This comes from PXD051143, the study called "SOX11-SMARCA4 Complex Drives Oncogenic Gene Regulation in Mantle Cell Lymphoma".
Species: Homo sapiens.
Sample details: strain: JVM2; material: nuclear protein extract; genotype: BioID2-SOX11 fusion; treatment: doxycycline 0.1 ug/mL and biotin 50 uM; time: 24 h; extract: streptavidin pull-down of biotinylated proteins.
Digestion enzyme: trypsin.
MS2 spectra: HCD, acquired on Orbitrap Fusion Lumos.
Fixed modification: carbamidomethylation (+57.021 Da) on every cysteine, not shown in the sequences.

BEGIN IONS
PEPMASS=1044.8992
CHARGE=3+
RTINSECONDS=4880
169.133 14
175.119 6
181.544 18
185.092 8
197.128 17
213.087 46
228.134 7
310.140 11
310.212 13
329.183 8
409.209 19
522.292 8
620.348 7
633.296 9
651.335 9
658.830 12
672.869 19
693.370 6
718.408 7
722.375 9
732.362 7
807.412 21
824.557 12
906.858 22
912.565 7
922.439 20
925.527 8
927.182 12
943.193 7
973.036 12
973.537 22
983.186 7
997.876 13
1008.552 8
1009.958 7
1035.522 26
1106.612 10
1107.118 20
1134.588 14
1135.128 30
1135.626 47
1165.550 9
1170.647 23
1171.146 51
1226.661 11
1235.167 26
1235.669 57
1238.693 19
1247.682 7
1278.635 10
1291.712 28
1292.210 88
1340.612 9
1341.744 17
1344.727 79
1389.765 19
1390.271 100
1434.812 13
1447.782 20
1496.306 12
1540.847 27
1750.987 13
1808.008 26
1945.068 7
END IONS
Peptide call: AAPDPVLEAGPVAHGPLPVPLVLDNGSFQVR
Conf.: 99%
Modifications: none; Formula: C143H226N38O41; Theoretical neutral mass: 3131.6768 Da; Mass error: -0.3 ppm; Intensity explained: 55%; Bonds covered: 19 of 30; Species: Homo sapiens; Precursor neutral mass: 3131.676 Da; Order taken from the database: A1-D4, P5-V6, P11-V12, P16-L17, P18-V19, G26-V30
Explained peaks:
* 175.119 = y(1)
* 693.370 = y(6)
* 807.412 = y(7)
* 922.439 = y(8)
* 1035.522 = y(9)
* 1134.588 = y(10)
* 1247.682 = y(11)
* 1344.727 = y(12)
* 672.869 = y(12) 2+
* 1540.847 = y(14)
* 1750.987 = y(16)
* 1808.008 = y(17)
* 1945.068 = y(18)
* 973.036 = y(18) 2+
* 1008.552 = y(19) 2+
* 1106.612 = y(21) 2+
* 1135.128 = y(22) 2+
* 1170.647 = y(23) 2+
* 1235.167 = y(24) 2+
* 1291.712 = y(25) 2+
* 1389.765 = y(27) 2+
* 1226.661 = y(24)-NH3 2+
* 310.140 = internal PDP
* 310.212 = internal PVL
* 409.209 = internal PDPV
* 522.292 = internal PDPVL
* 651.335 = internal PDPVLE
* 973.537 = y(18) 2+ isotope
* 1107.118 = y(21) 2+ isotope
* 1135.626 = y(22) 2+ isotope
* 1171.146 = y(23) 2+ isotope
* 1235.669 = y(24) 2+ isotope